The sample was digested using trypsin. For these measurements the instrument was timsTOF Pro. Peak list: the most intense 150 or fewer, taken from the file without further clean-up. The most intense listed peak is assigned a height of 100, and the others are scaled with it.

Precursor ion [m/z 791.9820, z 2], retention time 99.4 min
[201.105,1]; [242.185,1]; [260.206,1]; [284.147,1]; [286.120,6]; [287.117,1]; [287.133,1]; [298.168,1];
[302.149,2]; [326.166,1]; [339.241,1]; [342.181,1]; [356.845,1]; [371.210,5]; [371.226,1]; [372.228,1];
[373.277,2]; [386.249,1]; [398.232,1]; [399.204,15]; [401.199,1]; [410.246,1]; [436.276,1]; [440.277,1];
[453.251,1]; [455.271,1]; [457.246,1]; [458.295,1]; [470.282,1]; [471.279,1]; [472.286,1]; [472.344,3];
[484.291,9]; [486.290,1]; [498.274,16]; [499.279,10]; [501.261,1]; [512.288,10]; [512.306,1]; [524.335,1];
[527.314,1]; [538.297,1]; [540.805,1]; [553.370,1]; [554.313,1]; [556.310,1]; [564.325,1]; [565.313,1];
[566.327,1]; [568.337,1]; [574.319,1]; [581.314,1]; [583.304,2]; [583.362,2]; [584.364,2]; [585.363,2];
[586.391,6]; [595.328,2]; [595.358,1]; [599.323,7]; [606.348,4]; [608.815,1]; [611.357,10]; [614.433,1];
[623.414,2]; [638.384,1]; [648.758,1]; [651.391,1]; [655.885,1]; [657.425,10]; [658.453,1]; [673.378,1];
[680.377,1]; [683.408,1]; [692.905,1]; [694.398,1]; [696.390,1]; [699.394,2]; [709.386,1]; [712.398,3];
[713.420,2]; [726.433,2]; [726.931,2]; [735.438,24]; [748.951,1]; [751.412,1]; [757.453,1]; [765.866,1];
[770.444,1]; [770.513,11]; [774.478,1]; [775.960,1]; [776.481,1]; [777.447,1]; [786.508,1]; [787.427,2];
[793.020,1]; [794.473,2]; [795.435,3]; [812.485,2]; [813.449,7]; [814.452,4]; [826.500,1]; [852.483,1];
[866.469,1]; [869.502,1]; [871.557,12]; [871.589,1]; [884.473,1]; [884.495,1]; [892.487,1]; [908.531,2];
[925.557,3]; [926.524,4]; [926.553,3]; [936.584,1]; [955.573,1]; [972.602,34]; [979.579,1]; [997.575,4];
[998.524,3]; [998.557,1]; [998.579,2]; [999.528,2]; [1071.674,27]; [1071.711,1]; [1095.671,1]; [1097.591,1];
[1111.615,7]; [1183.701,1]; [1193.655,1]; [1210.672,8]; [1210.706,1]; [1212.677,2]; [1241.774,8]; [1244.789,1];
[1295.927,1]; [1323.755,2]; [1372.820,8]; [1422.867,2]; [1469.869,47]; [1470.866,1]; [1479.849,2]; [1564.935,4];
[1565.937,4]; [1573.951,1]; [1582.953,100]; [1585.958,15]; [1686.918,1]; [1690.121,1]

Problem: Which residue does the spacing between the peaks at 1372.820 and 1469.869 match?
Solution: With a residue mass of 97.053, proline (P) matches the gap of 97.049.

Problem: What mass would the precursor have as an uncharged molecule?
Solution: 1581.949 Da, from (m/z − 1.00728) × 2.

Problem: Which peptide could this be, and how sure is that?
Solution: LPMGLVTTLANVLLK, 99%

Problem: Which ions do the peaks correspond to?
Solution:
  242.185 y2-H2O
  286.120 internal PMG
  302.149 internal MGL
  342.181 b3
  371.210 a4
  371.226 internal GLVT
  373.277 y3
  399.204 b4
  436.276 y8++
  472.344 y4
  484.291 a5
  498.274 internal PMGLV
  499.279 internal PMGLV isotope
  512.288 b5
  583.362 a6
  584.364 a6 isotope
  586.391 y5
  599.323 internal PMGLVT
  611.357 b6
  657.425 y6
  694.398 b7-H2O
  712.398 b7
  726.433 y14-H2O++
  726.931 y14-NH3++
  735.438 y14++
  770.513 y7
  795.435 b8-H2O
  813.449 b8
  814.452 b8 isotope
  871.557 y8
  908.531 b9-H2O
  926.524 b9
  955.573 y9-NH3
  972.602 y9
  997.575 b10
  998.579 b10 isotope
  1071.674 y10
  1111.615 b11
  1193.655 b12-NH3
  1210.672 b12
  1241.774 y12
  1323.755 b13
  1372.820 y13
  1469.869 y14
  1470.866 y14 isotope
  1582.953 prec

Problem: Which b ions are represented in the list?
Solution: b3, b4, b5, b6, b7, b8, b9, b10, b11, b12 and b13.